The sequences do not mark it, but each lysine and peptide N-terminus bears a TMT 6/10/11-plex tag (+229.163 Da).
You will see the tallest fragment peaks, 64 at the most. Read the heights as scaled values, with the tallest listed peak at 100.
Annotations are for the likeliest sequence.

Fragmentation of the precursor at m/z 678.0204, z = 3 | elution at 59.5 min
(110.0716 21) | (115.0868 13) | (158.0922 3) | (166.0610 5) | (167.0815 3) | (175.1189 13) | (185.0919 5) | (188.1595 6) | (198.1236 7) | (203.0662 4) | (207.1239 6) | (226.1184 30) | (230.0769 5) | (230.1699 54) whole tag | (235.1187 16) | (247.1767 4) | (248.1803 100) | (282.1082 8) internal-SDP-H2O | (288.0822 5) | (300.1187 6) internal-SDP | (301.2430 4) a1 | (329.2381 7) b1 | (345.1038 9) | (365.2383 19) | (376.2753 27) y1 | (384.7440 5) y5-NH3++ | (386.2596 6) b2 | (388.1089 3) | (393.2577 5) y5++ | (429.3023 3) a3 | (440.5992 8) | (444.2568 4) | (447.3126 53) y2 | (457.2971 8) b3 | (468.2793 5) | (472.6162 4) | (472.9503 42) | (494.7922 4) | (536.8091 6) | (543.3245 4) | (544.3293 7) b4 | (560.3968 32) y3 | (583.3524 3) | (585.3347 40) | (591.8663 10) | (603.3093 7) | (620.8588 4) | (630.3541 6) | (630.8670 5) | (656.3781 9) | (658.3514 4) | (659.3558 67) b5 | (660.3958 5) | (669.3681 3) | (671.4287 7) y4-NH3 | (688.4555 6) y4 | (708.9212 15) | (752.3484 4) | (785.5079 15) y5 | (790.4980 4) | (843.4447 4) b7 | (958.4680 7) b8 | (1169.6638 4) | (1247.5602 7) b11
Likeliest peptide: VGASDPSDSSDPQIAK - 99%
Chemical formula: C80[13C]8H144N20[15N]2O32
Calculated monoisotopic mass: 2031.0526 Da
Share of listed intensity explained: 41%
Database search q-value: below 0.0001
From protein: Titin (TTN, A0A5F5PKC5)
Residues: 27053-27068
Taxon: Equus caballus
Order taken from the database: P6-S7, S9-D11

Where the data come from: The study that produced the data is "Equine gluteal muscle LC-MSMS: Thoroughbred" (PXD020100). The sample was taken from Equus caballus. The study asks which muscle proteins and pathways underlie susceptibility to recurrent exertional rhabdomyolysis in Thoroughbred racehorses. Gluteus medius biopsies from race-trained mares taken after exercise were compared between healthy controls and RER-susceptible horses (between episodes) by TMT-labelled quantitative proteomics; dantrolene-treated susceptible horses were studied by RNA-seq. The single deposited run is a merged TMT11 multiplex containing all samples. Sample details: strain: Thoroughbred; material: gluteus medius muscle; mixed groups: 5 RER-susceptible and 5 control horses in one TMT11 multiplex. The peptides result from digestion with trypsin. Acquisition instrument: Q Exactive HF.